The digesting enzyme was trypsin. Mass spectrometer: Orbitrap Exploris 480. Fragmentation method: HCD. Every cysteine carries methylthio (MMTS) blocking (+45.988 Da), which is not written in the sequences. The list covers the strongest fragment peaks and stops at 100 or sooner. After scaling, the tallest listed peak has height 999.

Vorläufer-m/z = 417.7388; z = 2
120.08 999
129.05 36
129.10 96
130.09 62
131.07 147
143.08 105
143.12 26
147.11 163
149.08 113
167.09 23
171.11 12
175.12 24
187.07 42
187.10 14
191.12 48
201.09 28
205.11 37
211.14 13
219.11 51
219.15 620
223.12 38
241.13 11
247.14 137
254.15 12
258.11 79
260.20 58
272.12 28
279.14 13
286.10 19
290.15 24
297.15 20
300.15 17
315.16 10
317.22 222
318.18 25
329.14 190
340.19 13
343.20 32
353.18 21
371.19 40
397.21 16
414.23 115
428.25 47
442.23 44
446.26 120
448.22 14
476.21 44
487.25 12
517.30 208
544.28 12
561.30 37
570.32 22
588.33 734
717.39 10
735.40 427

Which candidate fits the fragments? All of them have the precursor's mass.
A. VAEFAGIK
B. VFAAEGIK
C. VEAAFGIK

Option B.

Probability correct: 0.99
Assignments: y(1) +K = 147.11, y(2) +I = 260.20, y(3) +G = 317.22, y(4) +E = 446.26, y(5) +A = 517.30, y(6) +A = 588.33, y(7) +F = 735.40, b(2) +VF = 247.14, b(3) +A = 318.18, y(1)-H2O = 129.10, y(1)-NH3 = 130.09, y(4)-H2O = 428.25, y(6)-H2O = 570.32, y(7)-H2O = 717.39, a(2) = 219.15, AA internal = 143.08, GI-CO internal = 143.12, GI internal = 171.11, EG internal = 187.07, FA-CO internal = 191.12, AE internal = 201.09, FA internal = 219.11, AEG internal = 258.11, AAE internal = 272.12, FAA internal = 290.15, EGI internal = 300.15, AAEG internal = 329.14, AEGI internal = 371.19, immonium F = 120.08